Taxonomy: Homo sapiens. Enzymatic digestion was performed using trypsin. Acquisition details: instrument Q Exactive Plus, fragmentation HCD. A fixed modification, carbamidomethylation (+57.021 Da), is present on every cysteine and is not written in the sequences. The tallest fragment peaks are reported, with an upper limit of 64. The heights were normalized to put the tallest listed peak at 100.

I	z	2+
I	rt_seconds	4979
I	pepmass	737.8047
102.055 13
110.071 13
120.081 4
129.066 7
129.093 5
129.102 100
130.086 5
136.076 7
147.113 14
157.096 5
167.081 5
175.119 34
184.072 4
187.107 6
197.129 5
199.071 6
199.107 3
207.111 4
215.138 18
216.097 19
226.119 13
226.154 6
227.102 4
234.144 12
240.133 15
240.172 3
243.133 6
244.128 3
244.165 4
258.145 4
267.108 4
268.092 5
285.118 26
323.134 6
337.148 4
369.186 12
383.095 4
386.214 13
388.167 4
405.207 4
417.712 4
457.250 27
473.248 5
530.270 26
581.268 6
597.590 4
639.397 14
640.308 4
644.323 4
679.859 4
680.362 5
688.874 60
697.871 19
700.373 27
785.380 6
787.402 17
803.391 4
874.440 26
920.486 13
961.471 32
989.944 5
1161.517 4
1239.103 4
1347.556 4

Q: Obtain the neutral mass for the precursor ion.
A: Neutral mass: 1473.595 Da; formula: (m/z − 1.00728) × 2.

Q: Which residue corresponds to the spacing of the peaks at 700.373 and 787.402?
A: That is a gap of 87.029, so it matches serine (S) (residue mass 87.032).

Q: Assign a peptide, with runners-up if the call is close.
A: TNS[Phospho]MSSSGLGSPNR
Reliability: very strong

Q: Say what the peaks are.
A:
- 175.119: y1
- 199.071: b2-NH3
- 216.097: b2
- 240.133: int SGL-H2O
- 258.145: int SGL
- 285.118: b3-H3PO4
- 369.186: y3-NH3
- 383.095: b3
- 386.214: y3
- 473.248: y4
- 530.270: y5
- 581.268: y12-H3PO4(2+)
- 700.373: y7
- 787.402: y8
- 874.440: y9
- 961.471: y10
- 1161.517: y12-H3PO4